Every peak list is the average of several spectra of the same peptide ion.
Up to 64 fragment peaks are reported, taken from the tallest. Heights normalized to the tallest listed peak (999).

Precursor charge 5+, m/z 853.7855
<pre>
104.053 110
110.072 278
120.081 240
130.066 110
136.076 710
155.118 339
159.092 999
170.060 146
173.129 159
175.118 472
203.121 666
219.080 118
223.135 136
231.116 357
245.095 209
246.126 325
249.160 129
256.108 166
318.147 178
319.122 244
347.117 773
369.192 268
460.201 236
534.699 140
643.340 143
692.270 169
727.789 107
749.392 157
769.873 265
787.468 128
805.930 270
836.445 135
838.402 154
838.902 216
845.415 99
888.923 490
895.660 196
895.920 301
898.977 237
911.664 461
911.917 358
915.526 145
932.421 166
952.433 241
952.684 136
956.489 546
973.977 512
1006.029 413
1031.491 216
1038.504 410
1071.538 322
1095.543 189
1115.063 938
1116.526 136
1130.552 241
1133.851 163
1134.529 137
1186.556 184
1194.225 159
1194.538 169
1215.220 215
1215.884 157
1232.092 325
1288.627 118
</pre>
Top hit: WC[Carbamidomethyl]IYPM[Oxidation]YDFTHC[Carbamidomethyl]ISDALEGITHSLC[Carbamidomethyl]TLEFQDNRR
Confidence: 90%
Modifications: carbamidomethylation on C2, oxidation on M6, carbamidomethylation on C12 and carbamidomethylation on C25 | Intensity explained: 37% | From protein: Glutamine--tRNA ligase (glnS, P00962) | Location: 206-239 | Order taken from the database: W1-C2, Y4-D15, A16-L17, G19-I20, S23-D31, N32-R33
Identified fragments: y1 = 175.118 | y3++ = 223.135 | y12++ = 769.873 | y13++ = 838.402 | y14++ = 888.923 | y16++ = 973.977 | y17++ = 1038.504 | y19++ = 1130.552 | b2 = 347.117 | b3 = 460.201 | a2 = 319.122 | M immonium = 104.053 | H immonium = 110.072 | F immonium = 120.081 | Y immonium = 136.076 | W immonium = 159.092 | y13++ isotope = 838.902

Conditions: The origin of the sample is Escherichia coli. The fragments were produced by HCD.